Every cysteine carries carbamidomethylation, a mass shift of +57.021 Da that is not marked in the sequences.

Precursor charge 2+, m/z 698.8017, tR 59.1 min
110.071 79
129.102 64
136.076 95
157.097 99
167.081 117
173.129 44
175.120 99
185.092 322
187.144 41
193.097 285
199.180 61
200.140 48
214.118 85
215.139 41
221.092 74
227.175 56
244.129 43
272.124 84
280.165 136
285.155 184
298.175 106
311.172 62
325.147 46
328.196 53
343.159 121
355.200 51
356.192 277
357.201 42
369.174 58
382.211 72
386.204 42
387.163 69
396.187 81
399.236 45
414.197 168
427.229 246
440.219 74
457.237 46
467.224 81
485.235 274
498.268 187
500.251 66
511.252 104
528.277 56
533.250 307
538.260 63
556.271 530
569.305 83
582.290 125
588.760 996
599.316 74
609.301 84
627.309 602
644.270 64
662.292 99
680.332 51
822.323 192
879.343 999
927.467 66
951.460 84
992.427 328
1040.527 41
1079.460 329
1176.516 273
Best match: GYPSIGCEPCTR (0.99)
Modified residues: only the fixed ones
Precursor mass error: -1.6 ppm
Cleavages seen: 8 of 11
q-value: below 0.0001
Marked peaks: 136.08 is immonium Y; 157.10 is internal-PS-CO; 167.08 is internal-PS-H2O; 175.12 is y1+; 185.09 is internal-PS; 193.10 is a2+; 221.09 is b2+; 280.17 is internal-PSI-H2O; 298.18 is internal-PSI; 355.20 is internal-PSIG; 387.16 is b4-H2O+; 500.25 is b5-H2O+; 533.25 is y4+; 588.76 is y10++; 644.27 is internal-PSIGCE; 662.29 is y5+; 822.32 is y6+; 879.34 is y7+; 992.43 is y8+; 1079.46 is y9+; 1176.52 is y10+

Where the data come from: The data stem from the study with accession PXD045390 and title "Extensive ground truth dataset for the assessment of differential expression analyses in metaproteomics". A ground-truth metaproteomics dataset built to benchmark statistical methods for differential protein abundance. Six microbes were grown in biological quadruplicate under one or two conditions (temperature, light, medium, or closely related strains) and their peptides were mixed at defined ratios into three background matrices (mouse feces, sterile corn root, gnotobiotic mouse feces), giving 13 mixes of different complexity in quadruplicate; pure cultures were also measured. Enzyme used for proteolysis: trypsin. Peptides were fragmented with HCD and the spectra were recorded on Orbitrap Exploris 480.